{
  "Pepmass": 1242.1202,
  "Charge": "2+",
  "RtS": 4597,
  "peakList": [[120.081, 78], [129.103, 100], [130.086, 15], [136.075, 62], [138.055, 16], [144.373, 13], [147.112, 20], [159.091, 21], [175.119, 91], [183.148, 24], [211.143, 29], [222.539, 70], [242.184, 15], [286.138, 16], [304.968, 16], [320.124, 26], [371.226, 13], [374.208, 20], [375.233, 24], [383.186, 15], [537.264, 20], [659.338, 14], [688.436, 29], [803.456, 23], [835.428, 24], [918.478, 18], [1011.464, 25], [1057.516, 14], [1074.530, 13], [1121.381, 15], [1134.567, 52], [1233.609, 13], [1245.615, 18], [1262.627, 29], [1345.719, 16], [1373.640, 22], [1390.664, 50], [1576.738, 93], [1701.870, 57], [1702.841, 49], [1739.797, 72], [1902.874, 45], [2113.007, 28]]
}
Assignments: y13+ = 1576.738, y1+ = 175.119, y14+ = 1739.797, Imm-Y = 136.075, y10+ = 1134.567, y12+ = 1390.664, y15+ = 1902.874, internal PL = 211.143, y11+ = 1262.627, y6+ = 688.436, y17+ = 2113.007, internal PL-CO = 183.148, y3+ = 375.233, y7+ = 803.456, y12-NH3+ = 1373.640, Imm-W = 159.091, internal PLYY = 537.264, internal PLY = 374.208, y11-NH3+ = 1245.615, y8+ = 918.478, b2+ = 242.184, b3+ = 371.226, precursor-NH3++ = 1233.609
Peptide: IKEPLYYWQQSEDDLTVTVR (prob. 0.99)
Modified residues: none; Molecular formula: C113H171N27O36; Calculated mass: 2482.2380 Da; Mass error: -4.9 ppm; Share of listed intensity explained: 57%; Backbone bonds with an ion: 13 of 19; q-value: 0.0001; Protein match: NudC domain-containing protein 1 (Nudcd1, A0A2K6EDK3); Residues: 271-290; Species: Mus musculus; Observed mass: 2482.226 Da; Residues whose order the peaks leave open: I1-K2, P4-L5, S11-E12, L15-V17, T18-V19

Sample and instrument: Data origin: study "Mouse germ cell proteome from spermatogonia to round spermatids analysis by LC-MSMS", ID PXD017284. organism=Mus musculus. Experimental condition: material: male germ cells; fraction: fraction 2. For digestion, trypsin was used. How were the spectra acquired? On Q Exactive HF, using HCD.